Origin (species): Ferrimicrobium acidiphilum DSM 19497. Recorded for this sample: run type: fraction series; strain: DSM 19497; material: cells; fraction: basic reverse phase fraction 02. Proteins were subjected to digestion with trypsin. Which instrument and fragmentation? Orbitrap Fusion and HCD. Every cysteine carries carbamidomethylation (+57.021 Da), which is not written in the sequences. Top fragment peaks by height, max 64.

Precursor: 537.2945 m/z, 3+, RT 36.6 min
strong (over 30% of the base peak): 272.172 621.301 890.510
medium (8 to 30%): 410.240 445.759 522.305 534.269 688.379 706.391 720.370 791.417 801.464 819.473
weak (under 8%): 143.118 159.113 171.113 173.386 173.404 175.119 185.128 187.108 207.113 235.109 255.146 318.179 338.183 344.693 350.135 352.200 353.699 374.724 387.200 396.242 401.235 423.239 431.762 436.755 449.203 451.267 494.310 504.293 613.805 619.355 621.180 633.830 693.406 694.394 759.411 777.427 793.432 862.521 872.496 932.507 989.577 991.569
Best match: VTHLAPSLAVSFDPR, 99%
PTMs: none
Calculated mass: 1608.8624 Da
Intensity explained: 91%
Species: Ferrimicrobium acidiphilum
Neutral mass: 1608.862 Da
Order not shown by the fragments: V1-H3
Labelled peaks: [(175.119, "y1"), (272.172, "y2"), (387.200, "y3"), (534.269, "y4"), (621.301, "y5"), (720.370, "y6"), (338.183, "b3"), (451.267, "b4"), (522.305, "b5"), (619.355, "b6"), (706.391, "b7"), (353.699, "b7^2"), (819.473, "b8"), (410.240, "b8^2"), (890.510, "b9"), (445.759, "b9^2"), (989.577, "b10"), (255.146, "y2-NH3"), (504.293, "b5-H2O"), (688.379, "b7-H2O"), (344.693, "b7-H2O^2"), (801.464, "b8-H2O"), (401.235, "b8-H2O^2"), (872.496, "b9-H2O"), (436.755, "b9-H2O^2"), (494.310, "a5"), (862.521, "a9"), (143.118, "internal-AV-CO"), (159.113, "internal-VS-CO"), (171.113, "internal-AV"), (185.128, "internal-LA"), (187.108, "internal-VS"), (207.113, "internal-SF-CO"), (235.109, "internal-SF"), (350.135, "internal-SFD"), (352.200, "internal-THL"), (423.239, "internal-THLA"), (449.203, "internal-VSFD")]